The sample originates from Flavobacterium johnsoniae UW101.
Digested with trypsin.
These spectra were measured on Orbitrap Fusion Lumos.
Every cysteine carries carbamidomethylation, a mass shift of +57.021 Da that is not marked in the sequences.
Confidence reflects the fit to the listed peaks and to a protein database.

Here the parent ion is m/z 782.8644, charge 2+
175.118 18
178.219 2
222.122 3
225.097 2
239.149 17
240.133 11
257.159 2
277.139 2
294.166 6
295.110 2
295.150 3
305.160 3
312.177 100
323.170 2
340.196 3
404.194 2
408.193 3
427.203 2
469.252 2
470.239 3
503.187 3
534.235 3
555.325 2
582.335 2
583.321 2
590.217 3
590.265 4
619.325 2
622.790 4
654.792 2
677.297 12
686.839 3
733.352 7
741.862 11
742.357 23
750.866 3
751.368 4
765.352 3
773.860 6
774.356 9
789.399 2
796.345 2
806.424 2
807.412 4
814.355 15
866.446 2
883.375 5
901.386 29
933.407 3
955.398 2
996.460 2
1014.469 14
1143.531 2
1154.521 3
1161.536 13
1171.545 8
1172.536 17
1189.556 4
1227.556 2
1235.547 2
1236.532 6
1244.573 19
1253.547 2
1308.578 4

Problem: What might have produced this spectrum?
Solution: QKM[+15.9949]FLSHSYDHR (confidence 99%)

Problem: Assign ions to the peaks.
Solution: y1 at 175.118 | internal-SH at 225.097 | b2-H2O at 239.149 | b2-NH3 at 240.133 | b2 at 257.159 | y2-H2O at 294.166 | internal-M[+15.9949]F at 295.110 | y2-NH3 at 295.150 | y2 at 312.177 | b3-CH4SO at 340.196 | b3 at 404.194 | internal-M[+15.9949]FL at 408.193 | y3 at 427.203 | internal-HSYD at 503.187 | b4-NH3 at 534.235 | y4 at 590.265 | y10-CH4SO++ at 622.790 | y10++ at 654.792 | y5 at 677.297 | parent-CH4SO++ at 750.866 | parent-CH4SO++ 13C at 751.368 | parent-H2O++ at 773.860 | parent-NH3++ at 774.356 | y6-H2O at 796.345 | y6 at 814.355 | y7-H2O at 883.375 | y7 at 901.386 | y8-H2O at 996.460 | y8 at 1014.469 | y9-H2O at 1143.531 | y9 at 1161.536 | b10-CH4SO at 1189.556 | b10-H2O at 1235.547 | b10-NH3 at 1236.532 | y10-CH4SO at 1244.573 | b10 at 1253.547 | y10 at 1308.578